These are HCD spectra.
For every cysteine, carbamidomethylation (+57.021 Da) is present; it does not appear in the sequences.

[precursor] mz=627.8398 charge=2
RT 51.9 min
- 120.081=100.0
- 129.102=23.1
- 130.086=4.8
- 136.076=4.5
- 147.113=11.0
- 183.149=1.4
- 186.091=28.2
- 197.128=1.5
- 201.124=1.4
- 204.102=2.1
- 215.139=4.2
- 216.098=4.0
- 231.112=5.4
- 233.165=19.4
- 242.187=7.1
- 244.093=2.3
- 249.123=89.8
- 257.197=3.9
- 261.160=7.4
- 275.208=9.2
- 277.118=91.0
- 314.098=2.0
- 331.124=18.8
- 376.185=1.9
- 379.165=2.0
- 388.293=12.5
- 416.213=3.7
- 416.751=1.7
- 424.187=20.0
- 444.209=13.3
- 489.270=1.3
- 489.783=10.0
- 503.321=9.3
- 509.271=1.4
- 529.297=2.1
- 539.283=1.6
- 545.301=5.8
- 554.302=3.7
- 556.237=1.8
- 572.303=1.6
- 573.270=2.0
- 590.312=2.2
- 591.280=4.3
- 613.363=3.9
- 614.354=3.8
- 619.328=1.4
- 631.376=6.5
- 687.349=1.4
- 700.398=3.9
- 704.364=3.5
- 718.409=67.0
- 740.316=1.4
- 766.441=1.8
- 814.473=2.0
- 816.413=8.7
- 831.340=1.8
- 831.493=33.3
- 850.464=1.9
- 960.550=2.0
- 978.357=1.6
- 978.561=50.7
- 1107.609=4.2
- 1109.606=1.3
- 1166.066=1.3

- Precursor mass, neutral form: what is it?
  1253.665 Da, calculated as (m/z − 1.00728) × 2.

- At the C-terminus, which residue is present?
  Lysine, symbol K.

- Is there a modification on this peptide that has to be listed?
  No, there is none to report.

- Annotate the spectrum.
  * 147.113 = y1 +K
* 275.208 = y2 +K
* 388.293 = y3 +L
* 503.321 = y4 +D
* 631.376 = y5 +Q
* 718.409 = y6 +S
* 831.493 = y7 +L
* 978.561 = y8 +F
* 489.783 = y8++
* 1107.609 = y9 +E
* 554.302 = y9++
* 277.118 = b2 +FE
* 424.187 = b3 +F
* 129.102 = y1-H2O
* 130.086 = y1-NH3
* 257.197 = y2-H2O
* 613.363 = y5-H2O
* 614.354 = y5-NH3
* 700.398 = y6-H2O
* 814.473 = y7-NH3
* 960.550 = y8-H2O
* 545.301 = y9-H2O++
* 249.123 = a2
* 619.328 = parent-NH3++
* 201.124 = internal LS
* 216.098 = internal SQ
* 233.165 = internal FL-CO
* 242.187 = internal LK
* 244.093 = internal QD
* 261.160 = internal FL
* 331.124 = internal SQD
* 444.209 = internal LSQD
* 120.081 = imm(F)

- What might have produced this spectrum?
  FEFLSQDLKK (prob. 99%)

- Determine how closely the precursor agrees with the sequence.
  The mass error is -0.4 ppm, as the calculated m/z is 627.8401.

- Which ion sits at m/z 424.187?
  Ion b3 is the peak at m/z 424.187: the first 3 residues (FEF), charge 1+.